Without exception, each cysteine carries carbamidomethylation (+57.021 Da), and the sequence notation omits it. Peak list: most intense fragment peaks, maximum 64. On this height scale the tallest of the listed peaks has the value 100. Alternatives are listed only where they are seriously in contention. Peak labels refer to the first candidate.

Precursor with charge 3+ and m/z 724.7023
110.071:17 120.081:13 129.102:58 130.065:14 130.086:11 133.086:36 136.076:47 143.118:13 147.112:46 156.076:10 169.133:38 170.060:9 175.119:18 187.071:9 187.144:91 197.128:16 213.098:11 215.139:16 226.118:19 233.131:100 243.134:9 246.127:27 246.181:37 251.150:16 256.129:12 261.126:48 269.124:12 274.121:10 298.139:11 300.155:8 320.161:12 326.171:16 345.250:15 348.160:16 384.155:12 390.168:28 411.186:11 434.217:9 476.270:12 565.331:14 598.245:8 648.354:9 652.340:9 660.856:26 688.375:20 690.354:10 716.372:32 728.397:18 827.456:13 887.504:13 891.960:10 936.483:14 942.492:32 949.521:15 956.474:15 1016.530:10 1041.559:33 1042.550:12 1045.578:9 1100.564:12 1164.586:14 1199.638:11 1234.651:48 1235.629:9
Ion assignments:
y1-H2O 129.102
y1-NH3 130.086
immonium Y 136.076
y1 147.112
b2-CH4SO 197.128
a2 233.131
y2 246.181
b2 261.126
internal-LEG 300.155
internal-VYG 320.161
b3-CH4SO 326.171
y3 345.250
internal-YGY 384.155
b3 390.168
y5 565.331
y6 728.397
y16++ 891.960
y8 942.492
y9 1041.559
Sequences that fit:
* M(ox)LEGLEAENKVDVYGYVVK: 99%
Theoretical neutral mass: 2171.0820 Da
Mass error: +1.4 ppm
Explained intensity: 42%
Bonds covered: 9 of 18

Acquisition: The biological material was derived from Homo sapiens. Sample conditions: clinical group: histologically normal; time: adult; material: B cells; extract: basic reversed-phase peptide fractionation; method: basic reversed-phase fractionation, LTQ Orbitrap Elite; fraction: 13. Fragmentation | HCD.